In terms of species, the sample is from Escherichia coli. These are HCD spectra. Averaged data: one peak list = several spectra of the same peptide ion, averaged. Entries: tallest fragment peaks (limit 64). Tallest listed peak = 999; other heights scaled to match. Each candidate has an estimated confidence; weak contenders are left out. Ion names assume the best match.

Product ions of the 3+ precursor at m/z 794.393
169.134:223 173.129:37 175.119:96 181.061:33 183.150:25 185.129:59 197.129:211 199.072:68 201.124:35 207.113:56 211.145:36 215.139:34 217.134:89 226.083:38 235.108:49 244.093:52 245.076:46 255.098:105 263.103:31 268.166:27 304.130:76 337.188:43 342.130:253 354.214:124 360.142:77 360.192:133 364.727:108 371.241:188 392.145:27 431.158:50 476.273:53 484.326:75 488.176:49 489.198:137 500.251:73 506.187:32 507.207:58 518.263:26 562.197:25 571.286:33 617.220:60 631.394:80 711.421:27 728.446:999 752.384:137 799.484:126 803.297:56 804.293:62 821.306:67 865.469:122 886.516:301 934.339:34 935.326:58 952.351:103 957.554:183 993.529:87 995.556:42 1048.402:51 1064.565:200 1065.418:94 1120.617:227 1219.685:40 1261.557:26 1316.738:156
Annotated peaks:
internal PV-CO 169.134
y1+ 175.119
internal IP-CO 183.150
internal PV 197.129
internal YA-CO 207.113
internal IP 211.145
b2-H2O+ 226.083
internal YA 235.108
b2+ 244.093
internal DE 245.076
internal FD 263.103
y3-NH3+ 354.214
internal PVY 360.192
y6++ 364.727
y3+ 371.241
internal FDE 392.145
internal DEW 431.158
y4+ 484.326
b4-H2O+ 488.176
b4+ 506.187
internal PVYAS 518.263
internal DEWM 562.197
b5-H2O+ 617.220
y5+ 631.394
y6-NH3+ 711.421
y6+ 728.446
y7+ 799.484
b6-H2O+ 803.297
b6+ 821.306
y15-NH3++ 865.469
y8+ 886.516
b7-H2O+ 934.339
b7-NH3+ 935.326
b7+ 952.351
y9+ 957.554
b8-NH3+ 1048.402
y10+ 1120.617
y11+ 1219.685
b10+ 1261.557
y12+ 1316.738
Sequence: ENFDEWMIPVYASAPFIPVR
How sure: 99%
Other candidates: none
Formula: C113H161N25O30S; Calculated monoisotopic mass: 2380.1562 Da; Explained intensity: 70%; Bonds covered: 15 of 19; Residues the ladder does not order: E1-N2, F3-D4, E5-W6, P18-V19